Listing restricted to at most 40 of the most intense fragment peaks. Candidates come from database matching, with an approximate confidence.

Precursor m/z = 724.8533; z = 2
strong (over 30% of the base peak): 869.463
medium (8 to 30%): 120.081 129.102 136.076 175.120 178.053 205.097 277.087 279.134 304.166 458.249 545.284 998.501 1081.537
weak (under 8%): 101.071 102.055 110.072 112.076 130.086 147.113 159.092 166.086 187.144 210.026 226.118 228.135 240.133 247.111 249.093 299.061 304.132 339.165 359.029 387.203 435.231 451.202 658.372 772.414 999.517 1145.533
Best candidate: FGVM[+15.9949]EPNISPWR
Reliability: 99%
Modified residues: oxidation on M4 | Elemental formula: C66H97N17O18S | Precursor error: +0.2 ppm | Matched intensity: 72% | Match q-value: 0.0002 | Order taken from the database: F1-G2, P10-W11
Peak annotations: imm E at 102.06 | imm F at 120.08 | imm W at 159.09 | y1 at 175.12 | b2 at 205.10 | internal NI at 228.14 | internal VM[+15.9949] at 247.11 | internal M[+15.9949]E-CO at 249.09 | internal M[+15.9949]E at 277.09 | internal GVM[+15.9949] at 304.13 | b3 at 304.17 | b4-CH4SO at 387.20 | y7++ at 435.23 | b4 at 451.20 | y3 at 458.25 | y4 at 545.28 | y5 at 658.37 | y6 at 772.41 | y7 at 869.46 | y8 at 998.50 | y9-CH4SO at 1081.54 | y9 at 1145.53

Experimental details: The enzyme used for digestion was trypsin. Data were collected on Orbitrap Fusion. Charge deconvolution was applied to those fragments whose charge was readable.